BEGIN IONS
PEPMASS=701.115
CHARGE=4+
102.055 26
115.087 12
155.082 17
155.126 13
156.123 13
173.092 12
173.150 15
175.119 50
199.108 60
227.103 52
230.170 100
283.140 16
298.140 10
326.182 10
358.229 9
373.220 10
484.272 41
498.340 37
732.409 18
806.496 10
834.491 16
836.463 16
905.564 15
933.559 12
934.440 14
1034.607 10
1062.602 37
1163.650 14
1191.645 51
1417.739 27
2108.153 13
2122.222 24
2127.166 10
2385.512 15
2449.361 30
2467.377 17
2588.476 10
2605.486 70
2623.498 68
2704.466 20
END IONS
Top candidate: (tmt)-QGS(ph)PGS(ph)VSK(tmt)QK(tmt)PC(cam)DLPLR
Probability: 0.40
Not ruled out: (tmt)-QGS(ph)PGSVS(ph)K(tmt)QK(tmt)PC(cam)DLPLR, 0.15; something else, 0.45
Identified fragments (best match):
175.119: y1
230.170: cleaved tag
358.229: b1
484.272: b3-H3PO4
498.340: y4
2122.222: y15-H3PO4

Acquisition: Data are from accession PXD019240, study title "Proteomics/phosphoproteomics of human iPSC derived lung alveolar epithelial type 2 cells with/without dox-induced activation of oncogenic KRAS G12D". The material is from Homo sapiens. Recorded for this sample: strain: iPSC line with NKX2-1 GFP and SFTPC tdTomato reporters; material: iPSC-derived alveolar epithelial type 2 cells; genotype: doxycycline-inducible KRAS G12D in AAVS1; extract: phosphopeptide enrichment; tmt mix: doxycycline vs vehicle. Proteins were proteolysed with trypsin. Instrument of acquisition: Q Exactive HF-X. Where isotope peaks gave a fragment's charge, it was converted to its singly charged m/z.